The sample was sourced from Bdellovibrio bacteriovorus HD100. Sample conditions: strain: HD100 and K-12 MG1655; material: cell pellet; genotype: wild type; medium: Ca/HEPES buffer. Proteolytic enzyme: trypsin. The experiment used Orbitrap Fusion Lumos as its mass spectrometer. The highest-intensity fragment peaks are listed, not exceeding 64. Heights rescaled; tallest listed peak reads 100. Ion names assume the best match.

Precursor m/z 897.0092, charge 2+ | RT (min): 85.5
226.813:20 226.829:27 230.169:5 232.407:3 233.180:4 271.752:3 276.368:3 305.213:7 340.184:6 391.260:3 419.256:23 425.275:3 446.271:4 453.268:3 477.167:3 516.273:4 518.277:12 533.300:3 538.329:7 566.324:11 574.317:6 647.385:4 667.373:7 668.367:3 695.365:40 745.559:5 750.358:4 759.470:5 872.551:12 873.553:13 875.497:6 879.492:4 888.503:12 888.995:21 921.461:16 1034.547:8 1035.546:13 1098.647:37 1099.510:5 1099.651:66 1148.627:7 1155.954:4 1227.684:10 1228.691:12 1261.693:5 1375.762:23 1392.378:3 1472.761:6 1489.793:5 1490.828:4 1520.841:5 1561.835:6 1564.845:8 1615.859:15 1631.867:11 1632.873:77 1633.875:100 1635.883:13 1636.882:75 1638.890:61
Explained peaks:
| m/z | ion |
|---|---|
| 446.27 | y4 |
| 533.30 | y5 +S |
| 759.47 | y7 +IL |
| 872.55 | y8 +L |
| 1098.65 | y10 +PE |
| 1227.68 | y11 +E |
| 419.26 | b1 +(+304.21)-N |
| 566.32 | b2 +F |
| 695.37 | b3 +E |
| 921.46 | b5 +PE |
| 1034.55 | b6 +L |
| 516.27 | y5-17 |
| 391.26 | a1 |
| 538.33 | a2 |
| 667.37 | a3 |
| 340.18 | internal PEL |
| 453.27 | internal PELI |
| 305.21 | tag ion |
| 873.55 | y8 M+1 |
| 1228.69 | y11 M+1 |
Best candidate: (+304.21)-NFEPELILSTAVR
Est. probability: 99%
Mods: a TMTpro tag on the N-terminus
Chemical formula: C75[13C]7H134N18[15N]2O24
Theoretical neutral mass: 1792.0055 Da
Mass error: -0.9 ppm
Organism: Bdellovibrio bacteriovorus
Measured neutral mass: 1792.004 Da
Stretches of unproven order: P4-E5, T10-R13